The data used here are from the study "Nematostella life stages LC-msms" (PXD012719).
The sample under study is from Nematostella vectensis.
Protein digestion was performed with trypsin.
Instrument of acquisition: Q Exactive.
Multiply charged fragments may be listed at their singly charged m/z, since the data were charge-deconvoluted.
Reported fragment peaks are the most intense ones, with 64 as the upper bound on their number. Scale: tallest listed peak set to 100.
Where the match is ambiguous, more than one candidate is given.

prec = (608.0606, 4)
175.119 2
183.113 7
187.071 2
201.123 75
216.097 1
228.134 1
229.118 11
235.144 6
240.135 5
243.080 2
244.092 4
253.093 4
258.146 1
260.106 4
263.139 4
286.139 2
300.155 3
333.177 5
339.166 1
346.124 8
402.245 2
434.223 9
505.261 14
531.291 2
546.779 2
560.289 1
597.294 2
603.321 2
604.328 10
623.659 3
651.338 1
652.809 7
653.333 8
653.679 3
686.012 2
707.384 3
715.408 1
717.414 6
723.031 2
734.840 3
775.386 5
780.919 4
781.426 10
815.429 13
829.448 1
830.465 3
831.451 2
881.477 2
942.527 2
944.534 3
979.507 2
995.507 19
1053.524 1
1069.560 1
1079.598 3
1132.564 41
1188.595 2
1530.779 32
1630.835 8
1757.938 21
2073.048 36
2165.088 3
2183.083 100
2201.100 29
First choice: DLQDAEKVGELVHDYLVATGEK 0.99
Formula: C106H169N27O38; Mass error: +0.5 ppm; Bond coverage: 14 of 21; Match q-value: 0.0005; Source protein: RING-type E3 ubiquitin transferase (NEMVEDRAFT_v1g244505, A7SDG7); Organism: Nematostella vectensis; Observed mass: 2428.213 Da
Marked peaks: 2183.083 [y(20)-H2O+], 201.123 [a(2)+], 1132.564 [y(10)+], 2073.048 [y(19)+], 1530.779 [y(14)+], 2201.100 [y(20)+], 1757.938 [y(16)+], 995.507 [y(9)+], 505.261 [y(5)+], 815.429 [y(15)++], 229.118 [b(2)+], 604.328 [y(6)+], 434.223 [y(4)+], 717.414 [y(7)+], 333.177 [y(3)+], 775.386 [b(14)++], 253.093 [HD internal], 244.092 [QD internal], 300.155 [GEL internal], 286.139 [VGE internal], 187.071 [DA internal], 979.507 [y(18)++], 339.166 [b(3)-H2O+], 258.146 [y(2)-H2O+], 216.097 [QD-CO internal]